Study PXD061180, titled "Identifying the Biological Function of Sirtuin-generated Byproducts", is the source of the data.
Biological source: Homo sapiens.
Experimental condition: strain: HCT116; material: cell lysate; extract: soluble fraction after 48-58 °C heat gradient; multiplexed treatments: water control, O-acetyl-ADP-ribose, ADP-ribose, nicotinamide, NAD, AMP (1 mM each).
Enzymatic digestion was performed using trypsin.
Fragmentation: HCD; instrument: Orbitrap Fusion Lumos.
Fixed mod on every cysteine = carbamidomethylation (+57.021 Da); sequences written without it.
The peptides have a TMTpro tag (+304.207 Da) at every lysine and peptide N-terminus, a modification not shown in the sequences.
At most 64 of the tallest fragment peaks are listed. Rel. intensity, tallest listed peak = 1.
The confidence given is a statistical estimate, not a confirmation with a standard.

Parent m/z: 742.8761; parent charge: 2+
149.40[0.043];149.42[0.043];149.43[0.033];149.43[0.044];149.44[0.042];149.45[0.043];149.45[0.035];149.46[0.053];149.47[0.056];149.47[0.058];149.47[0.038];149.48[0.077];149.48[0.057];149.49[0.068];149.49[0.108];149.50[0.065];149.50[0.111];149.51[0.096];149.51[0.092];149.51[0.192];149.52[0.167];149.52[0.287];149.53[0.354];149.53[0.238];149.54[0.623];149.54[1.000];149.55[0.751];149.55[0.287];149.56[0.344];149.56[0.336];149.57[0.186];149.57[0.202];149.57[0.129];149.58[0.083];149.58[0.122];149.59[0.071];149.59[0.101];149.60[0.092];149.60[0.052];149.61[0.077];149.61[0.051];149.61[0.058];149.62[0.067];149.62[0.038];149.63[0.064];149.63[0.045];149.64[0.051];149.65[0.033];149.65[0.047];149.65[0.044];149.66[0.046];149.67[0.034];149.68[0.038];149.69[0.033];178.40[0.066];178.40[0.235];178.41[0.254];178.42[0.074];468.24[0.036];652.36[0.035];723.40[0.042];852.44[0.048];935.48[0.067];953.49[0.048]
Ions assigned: b3 +FEA (652.36) | b4 +A (723.40) | b5 +E (852.44) | b6 +T (953.49) | b6-H2O (935.48)
Best match: FEAAETLEEAA
Posterior probability: 0.55